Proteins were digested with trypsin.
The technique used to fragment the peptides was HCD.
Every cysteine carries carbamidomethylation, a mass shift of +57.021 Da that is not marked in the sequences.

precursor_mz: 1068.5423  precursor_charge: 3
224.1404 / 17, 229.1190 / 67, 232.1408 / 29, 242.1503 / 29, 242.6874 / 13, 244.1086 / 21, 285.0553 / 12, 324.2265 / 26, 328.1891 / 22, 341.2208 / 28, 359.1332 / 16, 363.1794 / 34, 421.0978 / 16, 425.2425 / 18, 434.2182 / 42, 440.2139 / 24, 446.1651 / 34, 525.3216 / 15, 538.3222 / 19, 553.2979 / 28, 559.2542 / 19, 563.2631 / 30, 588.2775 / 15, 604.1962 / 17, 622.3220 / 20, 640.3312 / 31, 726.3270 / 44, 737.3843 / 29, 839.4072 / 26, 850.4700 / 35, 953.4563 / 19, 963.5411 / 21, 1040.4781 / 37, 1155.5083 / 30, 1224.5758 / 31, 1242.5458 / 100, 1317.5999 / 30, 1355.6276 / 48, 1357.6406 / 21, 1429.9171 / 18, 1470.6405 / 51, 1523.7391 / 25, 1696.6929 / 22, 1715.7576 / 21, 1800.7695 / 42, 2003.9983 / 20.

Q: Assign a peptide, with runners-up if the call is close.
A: DIVPILSPNDLIISGWDISDSNLYEAMGR - 99%

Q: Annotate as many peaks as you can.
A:
229.1190,b2
232.1408,y2
244.1086,int. GW
324.2265,int. PIL
328.1891,b3
359.1332,int. GWD
363.1794,y3
425.2425,b4
434.2182,y4
440.2139,int. PNDL
446.1651,int. SGWD
538.3222,b5
553.2979,int. PNDLI
563.2631,y5
726.3270,y6
839.4072,y7
953.4563,y8
1040.4781,y9
1155.5083,y10
1224.5758,y22-H2O²⁺
1242.5458,y11
1355.6276,y12
1470.6405,y13
1800.7695,y16

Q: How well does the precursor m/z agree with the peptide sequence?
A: The m/z should be 1068.5358 in theory, so the error is +6.1 ppm.

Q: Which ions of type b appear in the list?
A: b2, b3, b4 and b5.

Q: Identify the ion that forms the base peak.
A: m/z 1242.5458 is labelled y11, which refers to the last 11 residues (SDSNLYEAMGR), charge 1+.

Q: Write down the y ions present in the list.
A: y2, y3, y4, y5, y6, y7, y8, y9, y10, y11, y12, y13 and y16.